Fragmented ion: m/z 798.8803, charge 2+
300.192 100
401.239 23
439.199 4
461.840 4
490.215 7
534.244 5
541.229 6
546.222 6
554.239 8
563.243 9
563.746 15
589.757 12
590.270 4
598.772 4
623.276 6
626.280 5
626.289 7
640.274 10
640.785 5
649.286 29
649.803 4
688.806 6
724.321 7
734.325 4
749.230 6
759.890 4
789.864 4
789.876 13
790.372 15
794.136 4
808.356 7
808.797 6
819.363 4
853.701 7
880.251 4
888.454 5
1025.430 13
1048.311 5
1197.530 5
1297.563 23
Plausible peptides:
* RTSDYGQSETATPAL (confidence 90%)
PTMs: none | Calculated mass: 1595.7427 Da | Backbone bonds with an ion: 5 of 14 | Observed mass: 1595.746 Da | Residues the ladder does not order: R1-Y5, G6-Q7, S8-T10, P13-L15
Interpreted peaks:
300.192 100 y3
401.239 23 y4
439.199 4 ?
461.840 4 ?
490.215 7 ?
534.244 5 ?
541.229 6 ?
546.222 6 ?
554.239 8 b10-18(2+)
563.243 9 b10(2+)
563.746 15 ?
589.757 12 b11-18(2+)
590.270 4 ?
598.772 4 ?
623.276 6 b5
626.280 5 ?
626.289 7 ?
640.274 10 b12-18(2+)
640.785 5 ?
649.286 29 b12(2+)
649.803 4 ?
688.806 6 b13-18(2+)
724.321 7 b14-18(2+)
734.325 4 ?
749.230 6 ?
759.890 4 ?
789.864 4 ?
789.876 13 precursor-18(2+)
790.372 15 precursor-18(2+) 13C
794.136 4 ?
808.356 7 b7
808.797 6 ?
819.363 4 ?
853.701 7 ?
880.251 4 ?
888.454 5 ?
1025.430 13 ?
1048.311 5 ?
1197.530 5 ?
1297.563 23 b12

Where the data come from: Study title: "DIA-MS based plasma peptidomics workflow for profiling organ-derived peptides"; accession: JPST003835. The sample was prepared from Mus musculus. The sample: material: muscle; extract: endogenous peptide extract. The analysis was done without digesting the sample with a protease. Spectra from timsTOF HT.